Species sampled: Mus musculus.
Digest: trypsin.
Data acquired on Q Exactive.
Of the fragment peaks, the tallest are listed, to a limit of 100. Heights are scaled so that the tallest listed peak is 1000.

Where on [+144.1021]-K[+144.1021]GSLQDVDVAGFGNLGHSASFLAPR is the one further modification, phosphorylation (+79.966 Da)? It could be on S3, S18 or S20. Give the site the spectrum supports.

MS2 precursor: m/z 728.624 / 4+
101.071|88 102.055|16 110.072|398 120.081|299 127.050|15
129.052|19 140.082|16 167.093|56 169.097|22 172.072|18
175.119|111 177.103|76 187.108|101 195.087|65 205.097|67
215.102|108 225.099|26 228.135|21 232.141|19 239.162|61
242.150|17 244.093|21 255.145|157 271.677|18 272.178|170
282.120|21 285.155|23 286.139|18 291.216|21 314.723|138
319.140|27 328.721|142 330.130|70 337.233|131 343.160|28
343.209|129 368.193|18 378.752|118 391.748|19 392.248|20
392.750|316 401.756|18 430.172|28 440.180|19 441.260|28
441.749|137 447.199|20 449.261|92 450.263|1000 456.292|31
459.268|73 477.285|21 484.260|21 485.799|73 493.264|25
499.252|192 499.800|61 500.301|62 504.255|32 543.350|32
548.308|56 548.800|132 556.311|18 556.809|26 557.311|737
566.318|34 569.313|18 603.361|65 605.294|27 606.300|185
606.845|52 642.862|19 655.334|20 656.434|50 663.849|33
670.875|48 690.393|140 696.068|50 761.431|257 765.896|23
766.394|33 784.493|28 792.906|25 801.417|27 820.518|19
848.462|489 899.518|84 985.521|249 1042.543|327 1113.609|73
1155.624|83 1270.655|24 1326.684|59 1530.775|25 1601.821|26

The modification is on S3: [+144.1021]-K[+144.1021]GS[+79.9663]LQDVDVAGFGNLGHSASFLAPR. Evidence: y(8) at 848.462, y(9) at 985.521 and y(10) at 1042.543. Fits S3. Does not fit S18. Agreement with y(7) at 761.431, y(8) at 848.462 and y(10) at 1042.543 is found for S3 but not for S20.

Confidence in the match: almost certain
Assignments: 101.071 imm. Q | 110.072 imm. H | 120.081 imm. F | 167.093 internal GH-CO | 169.097 internal AP | 172.072 internal GN | 175.119 y(1) | 177.103 internal GF-CO | 187.108 internal DV-CO | 195.087 internal GH | 205.097 internal GF | 215.102 internal DV | 225.099 internal HS | 228.135 internal NL | 242.150 internal LQ | 244.093 internal QD | 255.145 y(2)-NH3 | 272.178 b(3)-H3PO4++ | 282.120 internal GHS | 285.155 internal GNL | 286.139 internal DVA | 319.140 internal FGN | 328.721 b(4)-H3PO4++ | 330.130 internal DVD | 343.160 internal QDV | 343.209 y(3) | 392.750 b(5)-H3PO4++ | 450.263 b(6)-H3PO4++ | 456.292 y(4) | 484.260 y(9)-H2O++ | 493.264 y(9)++ | 499.252 b(6)++ | 499.800 b(7)-H3PO4++ | 500.301 b(7)-H3PO4++ 13C | 543.350 b(3)-H3PO4 | 557.311 b(8)-H3PO4++ | 569.313 y(11)-H2O++ | 603.361 y(5) | 606.300 b(8)++ | 606.845 b(9)-H3PO4++ | 655.334 y(13)-NH3++ | 656.434 b(4)-H3PO4 | 663.849 y(13)++ | 670.875 b(11)-H3PO4++ | 690.393 y(6) | 761.431 y(7) | 765.896 y(15)++ | 766.394 y(15)++ 13C | 784.493 b(5)-H3PO4 | 792.906 y(16)-NH3++ | 801.417 y(16)++ | 848.462 y(8) | 899.518 b(6)-H3PO4 | 985.521 y(9) | 1042.543 y(10) | 1113.609 b(8)-H3PO4 | 1155.624 y(11) | 1326.684 y(13) | 1530.775 y(15) | 1601.821 y(16)